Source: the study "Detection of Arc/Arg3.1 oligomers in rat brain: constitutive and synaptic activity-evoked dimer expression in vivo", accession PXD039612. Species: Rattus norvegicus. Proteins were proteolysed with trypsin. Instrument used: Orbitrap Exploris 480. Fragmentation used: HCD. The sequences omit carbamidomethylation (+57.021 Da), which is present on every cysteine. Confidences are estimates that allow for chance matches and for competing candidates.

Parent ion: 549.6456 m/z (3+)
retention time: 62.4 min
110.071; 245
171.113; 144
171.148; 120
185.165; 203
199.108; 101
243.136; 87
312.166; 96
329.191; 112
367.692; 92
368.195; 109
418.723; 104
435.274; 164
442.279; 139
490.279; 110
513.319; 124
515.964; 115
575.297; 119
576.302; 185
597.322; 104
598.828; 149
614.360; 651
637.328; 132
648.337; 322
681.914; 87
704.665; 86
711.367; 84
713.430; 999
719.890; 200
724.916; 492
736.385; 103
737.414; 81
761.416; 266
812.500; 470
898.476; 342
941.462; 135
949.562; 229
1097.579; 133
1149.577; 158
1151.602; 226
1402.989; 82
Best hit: TPSGLELHVVTALPGR
Assignment confidence: 99%
Mods: none
Formula: C73H123N21O22
Monoisotopic mass: 1645.9152 Da
Explained intensity: 52%
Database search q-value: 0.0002
Protein: Glutathione reductase (Gsr, A0A8I6A0A3)
Species: Rattus norvegicus
Neutral mass: 1645.915 Da
What each peak is: immonium H at 110.071, a2 at 171.113, b2 at 199.108, internal LE at 243.136, y3-NH3 at 312.166, y3 at 329.191, y4 at 442.279, y5 at 513.319, y15+++ at 515.964, internal PSGLEL at 597.322, y6 at 614.360, y7 at 713.430, y14++ at 724.916, y8 at 812.500, y9 at 949.562